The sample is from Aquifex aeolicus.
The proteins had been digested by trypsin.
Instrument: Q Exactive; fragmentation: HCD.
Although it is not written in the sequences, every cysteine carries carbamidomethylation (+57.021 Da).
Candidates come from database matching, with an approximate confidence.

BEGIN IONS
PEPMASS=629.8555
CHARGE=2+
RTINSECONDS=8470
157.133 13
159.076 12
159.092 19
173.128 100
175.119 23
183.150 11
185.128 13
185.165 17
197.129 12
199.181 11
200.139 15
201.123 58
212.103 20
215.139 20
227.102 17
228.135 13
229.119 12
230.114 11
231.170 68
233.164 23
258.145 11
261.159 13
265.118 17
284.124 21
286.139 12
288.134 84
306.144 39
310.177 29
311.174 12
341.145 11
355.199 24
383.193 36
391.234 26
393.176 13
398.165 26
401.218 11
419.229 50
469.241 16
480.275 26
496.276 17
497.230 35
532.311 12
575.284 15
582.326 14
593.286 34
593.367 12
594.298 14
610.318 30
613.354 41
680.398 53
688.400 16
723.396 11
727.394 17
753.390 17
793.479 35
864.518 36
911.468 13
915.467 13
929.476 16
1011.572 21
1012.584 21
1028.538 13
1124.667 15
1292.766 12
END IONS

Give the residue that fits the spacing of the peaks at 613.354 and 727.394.
Subtraction gives 114.040, which matches the residue mass of asparagine (N) (114.043).

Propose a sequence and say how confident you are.
GTFIINPEGVLV
Probability correct: 0.99
Close rivals: none in contention

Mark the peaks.
288.134 = b3-H2O; 231.170 = y2; 419.229 = b4; 613.354 = y6; 306.144 = b3; 383.193 = int(PEGV); 391.234 = a4; 398.165 = int(NPEG); 284.124 = int(PEG); 496.276 = int(PEGVL); 727.394 = y7; 929.476 = b9; 1028.538 = b10; 911.468 = b9-H2O; 532.311 = b5; 159.076 = b2; 286.139 = int(EGV); 341.145 = int(NPE); 401.218 = b4-H2O

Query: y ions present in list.
y2, y6 and y7.

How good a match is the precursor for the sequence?
We calculate m/z 629.8557, so the error is -0.4 ppm.